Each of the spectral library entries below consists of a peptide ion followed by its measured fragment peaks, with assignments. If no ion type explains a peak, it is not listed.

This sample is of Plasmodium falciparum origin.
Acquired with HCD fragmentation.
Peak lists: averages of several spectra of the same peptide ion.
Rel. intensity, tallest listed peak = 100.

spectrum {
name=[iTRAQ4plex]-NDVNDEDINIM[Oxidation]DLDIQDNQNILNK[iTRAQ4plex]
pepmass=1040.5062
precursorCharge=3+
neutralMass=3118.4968
mass/charge	relative abundance	Ion
101.071	14.28	imm Q
102.055	12.37	imm E
145.109	28.76	tag ion
200.140	20.67	int IN-CO
201.124	27.47	int DI-CO
202.083	12.67	int ND-CO
216.099	14.47	int QD-CO
217.083	9.42	int DE-CO
228.135	27.86	int IN
229.119	19.09	int DI
230.078	20.80	int ND
243.110	11.82	int NQ
244.094	20.87	int QD
245.078	11.23	int DE
259.153	12.90	b1
263.070	19.04	int M[Oxidation]D
291.216	100.00	y1
343.162	8.39	int DIN
358.138	10.73	int QDN
374.181	38.60	b2
376.155	21.64	int IM[Oxidation]D
388.233	13.05	y2-NH3
405.259	66.94	y2
491.183	19.82	int M[Oxidation]DLD
518.344	61.67	y3
587.295	19.27	b4
631.429	16.31	y4
702.321	44.73	b5
745.473	19.65	y5
831.364	23.74	b6
946.390	95.36	b7
987.575	13.04	y7
1059.476	32.15	b8
1102.603	14.60	y8
1173.518	37.55	b9
1213.638	9.60	y9-NH3
1230.663	10.02	y9
1286.601	10.25	b10
}
Confidence in the match: very strong

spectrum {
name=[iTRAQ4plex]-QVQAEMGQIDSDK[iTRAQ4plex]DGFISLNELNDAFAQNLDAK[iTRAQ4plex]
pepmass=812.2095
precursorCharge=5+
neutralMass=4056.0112
mass/charge	relative abundance	Ion
145.108	11.10	tag ion
173.128	11.41	int IS-CO
186.087	10.96	int GQ
200.103	8.80	int QA
200.139	9.49	int VQ-CO
201.124	12.99	int IS
216.098	8.70	int NE-CO
219.113	7.47	int AF
226.082	12.56	int NE-H2O
228.135	15.10	int VQ
229.119	7.81	int ID
230.077	13.23	int ND
243.109	6.43	int QN
244.093	20.94	int NE
273.168	14.44	b1
291.216	45.87	y1
301.115	13.82	int NDA
315.167	6.96	int SLN
317.128	8.43	int MGQ
343.161	9.27	int LND
357.177	14.01	int QID
362.253	100.00	y2
444.210	6.79	int QIDS
477.280	74.76	y3
500.296	29.83	b3
571.333	28.81	b4
590.365	29.03	y4
687.380	7.35	y5-NH3
700.377	80.22	b5
704.408	37.84	y5
815.442	15.77	y6-NH3
831.417	23.54	b6
832.467	11.88	y6
886.480	6.78	y7-NH3
888.439	14.50	b7
903.505	26.20	y7
917.448	11.96	b14++
945.960	16.48	b15++
1010.985	6.67	b16-NH3++
1016.497	23.18	b8
1050.571	14.71	y8
1110.545	18.35	b18-H2O++
1119.553	8.59	b18++
1121.609	6.73	y9
}
Confidence in the match: very strong

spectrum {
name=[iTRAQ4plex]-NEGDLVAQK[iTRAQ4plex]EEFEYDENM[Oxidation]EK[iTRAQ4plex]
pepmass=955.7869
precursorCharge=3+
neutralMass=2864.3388
mass/charge	relative abundance	Ion
136.076	9.63	imm Y
145.107	40.36	tag ion
231.156	5.98	a1
244.092	5.70	int EN
259.151	27.32	b1
291.214	78.42	y1
360.199	8.86	a2
388.194	15.91	b2
402.246	14.15	y2-H2O
420.257	20.92	y2
445.217	8.76	b3
503.294	19.38	y3-CH4SO
543.216	5.90	b4-NH3
560.243	100.00	b4
601.346	4.86	int AQK[iTRAQ4plex]E
617.337	15.22	y4-CH4SO
622.347	11.56	b9++
645.333	6.43	a5
673.326	44.41	b5
681.335	5.24	y4
686.869	13.37	b10++
744.401	4.97	a6
746.379	20.61	y5-CH4SO
751.390	19.76	b11++
772.395	24.35	b6
810.373	7.58	y5
824.924	6.89	b12++
843.434	11.67	b7
861.405	12.45	y6-CH4SO
889.446	13.34	b13++
925.401	5.32	y6
934.453	25.95	parent-CH4SO+++
1024.469	14.62	y7-CH4SO
1028.489	8.53	b15++
1088.468	4.31	y7
1153.511	7.84	y8-CH4SO
1300.579	6.70	y9-CH4SO
1429.620	4.66	y10-CH4SO
}
Confidence in the match: very strong

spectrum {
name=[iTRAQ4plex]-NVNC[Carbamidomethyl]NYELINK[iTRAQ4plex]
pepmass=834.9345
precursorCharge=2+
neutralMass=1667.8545
mass/charge	relative abundance	Ion
136.075	9.71	imm Y
145.109	38.96	tag ion
231.157	6.37	a1
259.152	26.52	b1
291.215	70.85	y1
330.225	5.24	a2
358.219	8.81	b2
387.247	6.10	y2-H2O
388.232	42.31	y2-NH3
405.258	100.00	y2
444.268	4.82	a3
472.264	39.39	b3
500.333	5.68	y3-H2O
518.342	66.42	y3
604.297	15.07	a4
631.428	43.36	y4
632.294	17.33	b4
729.315	4.79	b5-NH3
742.456	4.81	y5-H2O
746.340	21.65	b5
760.465	16.45	y5
825.922	9.45	parent-H2O++
826.421	30.26	parent-NH3++
909.398	10.43	b6
923.531	7.00	y6
1037.568	5.14	y7
1038.435	16.27	b7
}
Confidence in the match: very strong

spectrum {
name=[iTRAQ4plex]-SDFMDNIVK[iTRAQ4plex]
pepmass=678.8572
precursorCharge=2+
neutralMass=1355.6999
mass/charge	relative abundance	Ion
145.107	27.71	tag ion
204.145	3.37	a1
232.140	5.58	b1
291.214	100.00	y1
347.168	24.82	b2
361.117	3.23	int MDN
390.283	22.29	y2
466.241	5.86	a3
494.236	11.95	b3
503.367	4.55	y3
617.410	7.10	y4
625.276	3.76	b4
732.436	3.40	y5
740.304	9.36	b5
854.345	8.60	b6
}
Confidence in the match: very strong